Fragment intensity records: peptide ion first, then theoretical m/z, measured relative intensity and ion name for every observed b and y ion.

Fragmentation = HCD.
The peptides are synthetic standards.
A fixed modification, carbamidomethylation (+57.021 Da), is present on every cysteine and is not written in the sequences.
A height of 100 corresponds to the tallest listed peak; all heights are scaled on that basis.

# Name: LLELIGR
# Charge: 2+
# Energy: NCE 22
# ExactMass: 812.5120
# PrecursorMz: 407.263
|mz|Rel. Int. (%)|annotation|
|---|---|---|
|175.119|1|y1|
|227.175|46|b2|
|229.658|1|y4^2+|
|232.140|11|y2|
|294.179|1|y5^2+|
|345.224|14|y3|
|350.721|6|y6^2+|
|356.218|11|b3|
|458.309|24|y4|
|469.302|3|b4|
|582.386|1|b5|
|587.351|100|y5|
|639.408|1|b6|
|700.435|14|y6|

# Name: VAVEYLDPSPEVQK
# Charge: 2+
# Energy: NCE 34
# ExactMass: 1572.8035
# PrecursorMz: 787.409
|mz|Rel. Int. (%)|annotation|
|---|---|---|
|147.113|4|y1|
|171.113|54|b2|
|270.181|17|b3|
|275.171|9|y2|
|374.240|14|y3|
|392.714|2|y7^2+|
|399.224|11|b4|
|503.282|1|y4|
|562.287|3|b5|
|600.335|56|y5|
|687.367|10|y6|
|784.420|100|y7|
|899.447|20|y8|
|1012.531|13|y9|
|1175.594|11|y10|
|1304.637|6|y11|
|1403.705|1|y12|

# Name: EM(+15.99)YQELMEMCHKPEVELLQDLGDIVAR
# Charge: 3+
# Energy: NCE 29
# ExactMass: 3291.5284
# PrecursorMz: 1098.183
|mz|Rel. Int. (%)|annotation|
|---|---|---|
|175.119|21|y1|
|246.156|16|y2|
|277.085|59|b2|
|345.224|12|y3|
|440.149|17|b3|
|458.309|55|y4|
|568.207|17|b4|
|573.336|9|y5|
|630.357|44|y6|
|697.250|22|b5|
|743.441|67|y7|
|810.334|22|b6|
|833.954|25|y15^2+|
|858.468|62|y8|
|898.002|44|y16^2+|
|926.872|9|b14^2+|
|941.374|9|b7|
|966.531|22|y17^2+|
|976.406|11|b15^2+|
|986.527|100|y9|
|1040.928|6|b16^2+|
|1046.546|31|y18^2+|
|1070.417|8|b8|
|1097.470|17|b17^2+|
|1099.611|85|y10|
|1112.067|42|y19^2+|
|1154.012|9|b18^2+|
|1176.588|43|y20^2+|
|1212.695|35|y11|
|1218.041|9|b19^2+|
|1242.108|71|y21^2+|
|1275.555|8|b20^2+|
|1298.650|57|y22^2+|
|1341.737|33|y12|
|1363.172|59|y23^2+|
|1440.806|13|y13|
|1508.732|38|y25^2+|
|1569.848|6|y14|
|1666.901|63|y15|

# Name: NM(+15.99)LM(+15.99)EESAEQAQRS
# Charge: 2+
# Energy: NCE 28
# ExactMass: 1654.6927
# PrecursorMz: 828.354
|mz|Rel. Int. (%)|annotation|
|---|---|---|
|262.086|100|b2|
|262.151|19|y2|
|375.170|35|b3|
|390.210|21|y3|
|461.247|29|y4|
|522.205|23|b4|
|589.305|30|y5|
|651.248|8|b5|
|718.348|33|y6|
|775.832|4|b13^2+|
|780.290|10|b6|
|789.385|26|y7|
|876.417|62|y8|
|1005.460|46|y9|
|1134.502|67|y10|
|1281.538|38|y11|
|1394.622|35|y12|

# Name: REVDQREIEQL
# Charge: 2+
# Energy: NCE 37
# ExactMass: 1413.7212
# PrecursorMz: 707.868
|mz|Rel. Int. (%)|annotation|
|---|---|---|
|260.160|6|y2|
|286.151|11|b2|
|392.707|6|b6^2+|
|500.246|100|b4|
|578.291|22|b9^2+|
|628.305|10|b5|
|915.489|61|y7|
|1258.627|8|y10|

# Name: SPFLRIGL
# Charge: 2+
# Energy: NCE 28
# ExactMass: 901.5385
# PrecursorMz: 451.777
|mz|Rel. Int. (%)|annotation|
|---|---|---|
|132.102|3|y1|
|185.092|23|b2|
|189.123|4|y2|
|301.176|2|b5^2+|
|302.207|2|y3|
|332.160|7|b3|
|357.719|1|b6^2+|
|359.734|7|y6^2+|
|386.229|2|b7^2+|
|408.261|95|y7^2+|
|445.245|1|b4|
|458.309|20|y4|
|571.393|52|y5|
|601.346|6|b5|
|714.430|2|b6|
|718.461|100|y6|
|771.451|2|b7|
|815.514|8|y7|